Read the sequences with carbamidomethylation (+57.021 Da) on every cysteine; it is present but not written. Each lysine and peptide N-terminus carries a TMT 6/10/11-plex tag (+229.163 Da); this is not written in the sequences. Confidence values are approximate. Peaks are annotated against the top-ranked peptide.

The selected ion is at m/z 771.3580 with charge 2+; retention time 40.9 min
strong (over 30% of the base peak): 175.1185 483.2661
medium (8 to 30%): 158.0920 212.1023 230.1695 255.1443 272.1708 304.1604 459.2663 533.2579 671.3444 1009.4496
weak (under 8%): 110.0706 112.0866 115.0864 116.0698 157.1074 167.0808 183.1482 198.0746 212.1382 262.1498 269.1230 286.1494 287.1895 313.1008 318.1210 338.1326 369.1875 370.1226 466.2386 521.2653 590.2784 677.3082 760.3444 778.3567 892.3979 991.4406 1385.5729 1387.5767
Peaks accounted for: {"112.0866": "Imm-R-NH3", "157.1074": "y1-H2O", "158.0920": "y1-NH3", "175.1185": "y1", "230.1695": "cleaved tag", "262.1498": "y2", "287.1895": "b1", "521.2653": "y5", "533.2579": "b3", "590.2784": "b4", "677.3082": "b5", "760.3444": "b6-H2O", "778.3567": "b6", "892.3979": "b7", "991.4406": "y10-H2O", "1009.4496": "y10"}
Call: GMDGSTNETASSR
Match confidence: firm
PTMs: only the fixed ones
Theoretical neutral mass: 1540.6990 Da
Intensity explained: 31%
Protein: RRP15-like protein (RRP15, Q9Y3B9)
Taxon: Homo sapiens
Observed mass: 1540.701 Da
Order not fixed by the main ion series: M2-D3, T9-S11

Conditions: Sample origin: Homo sapiens. Sample conditions: strain: KKU-055; material: biliary tract cancer cells; extract: whole proteome. Protease used: trypsin. Acquisition was done on Q Exactive.